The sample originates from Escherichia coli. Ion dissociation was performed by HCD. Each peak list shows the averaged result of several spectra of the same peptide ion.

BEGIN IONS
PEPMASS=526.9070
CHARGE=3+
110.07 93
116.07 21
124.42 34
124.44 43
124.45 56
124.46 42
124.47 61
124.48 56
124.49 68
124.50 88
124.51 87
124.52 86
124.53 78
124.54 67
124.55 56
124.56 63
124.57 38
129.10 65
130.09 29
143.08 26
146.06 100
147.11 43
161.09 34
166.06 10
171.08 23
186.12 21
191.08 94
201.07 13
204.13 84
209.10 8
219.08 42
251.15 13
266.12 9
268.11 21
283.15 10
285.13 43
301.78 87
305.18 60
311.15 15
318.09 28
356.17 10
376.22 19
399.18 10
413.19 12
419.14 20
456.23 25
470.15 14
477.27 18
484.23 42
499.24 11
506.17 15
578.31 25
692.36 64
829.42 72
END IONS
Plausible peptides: {"MSTSDDIHNTTATGK": "99%"}
PTMs: none
Chemical formula: C62H103N19O27S
Calculated mass: 1577.6992 Da
Explained intensity: 35%
From protein: Catalase-peroxidase (katG, P13029)
Location: 1-15
Protein's organism: Escherichia coli
Annotation:
- a2, 191.08
- imm H, 110.07
- y2, 204.13
- y8, 829.42
- y1-H2O, 129.10
- y7, 692.36
- y3, 305.18
- y1, 147.11
- b2, 219.08
- y1-NH3, 130.09
- int(SDD), 318.09
- y6, 578.31
- y2-H2O, 186.12
- int(TSDD), 419.14
- y4, 376.22
- y5, 477.27
- b2-H2O, 201.07